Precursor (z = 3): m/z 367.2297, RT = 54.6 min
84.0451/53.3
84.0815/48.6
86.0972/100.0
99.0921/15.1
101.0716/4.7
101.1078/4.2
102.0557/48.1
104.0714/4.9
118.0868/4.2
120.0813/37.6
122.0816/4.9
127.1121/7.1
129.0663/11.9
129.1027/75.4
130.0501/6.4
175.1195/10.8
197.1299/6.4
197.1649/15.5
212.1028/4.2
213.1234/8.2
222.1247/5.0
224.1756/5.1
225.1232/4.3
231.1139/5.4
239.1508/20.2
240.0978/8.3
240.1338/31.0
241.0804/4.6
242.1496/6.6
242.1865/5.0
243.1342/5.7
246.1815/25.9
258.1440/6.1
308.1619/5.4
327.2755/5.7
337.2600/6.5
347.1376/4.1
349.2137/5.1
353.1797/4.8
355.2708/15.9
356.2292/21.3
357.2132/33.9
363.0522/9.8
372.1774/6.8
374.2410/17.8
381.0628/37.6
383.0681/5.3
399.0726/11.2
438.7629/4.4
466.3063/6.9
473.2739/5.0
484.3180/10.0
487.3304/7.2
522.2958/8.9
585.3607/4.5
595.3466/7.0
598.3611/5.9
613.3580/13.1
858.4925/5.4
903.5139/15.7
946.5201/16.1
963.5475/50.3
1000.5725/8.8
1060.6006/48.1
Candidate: KILEELQKV
Probability correct: 0.99
Molecular formula: C50H90N12O15
Theoretical neutral mass: 1098.6649 Da
Mass error: +2.2 ppm
Share of listed intensity explained: 46%
Backbone bonds with an ion: 7 of 8
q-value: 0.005
Protein: Ankyrin repeat domain-containing protein 17 (ANKRD17, O75179)
Organism: Homo sapiens
Observed mass: 1098.667 Da
What each peak is: {"118.0868": "y1", "246.1815": "y2", "374.2410": "y3", "487.3304": "y4", "858.4925": "y7", "242.1865": "b2", "355.2708": "b3", "484.3180": "b4", "613.3580": "b5", "356.2292": "y3-H2O", "357.2132": "y3-NH3", "598.3611": "y5-H2O", "224.1756": "b2-H2O", "337.2600": "b3-H2O", "466.3063": "b4-H2O", "595.3466": "b5-H2O", "101.1078": "a1", "327.2755": "a3", "585.3607": "a5", "372.1774": "LEE internal", "84.0451": "immonium E-H2O", "84.0815": "immonium K-NH3", "86.0972": "immonium L/I", "101.0716": "immonium Q", "102.0557": "immonium E"}

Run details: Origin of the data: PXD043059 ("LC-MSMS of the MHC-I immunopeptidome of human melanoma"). Species sampled: Homo sapiens. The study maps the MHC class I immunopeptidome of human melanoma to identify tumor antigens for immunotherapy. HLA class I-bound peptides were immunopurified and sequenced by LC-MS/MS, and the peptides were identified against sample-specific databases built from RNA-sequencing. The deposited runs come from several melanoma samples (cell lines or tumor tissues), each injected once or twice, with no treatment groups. Recorded for this sample: extract: MHC class I immunoprecipitated peptides. Digestion: none; peptides measured without protease treatment. The instrument in this experiment was orbitrap.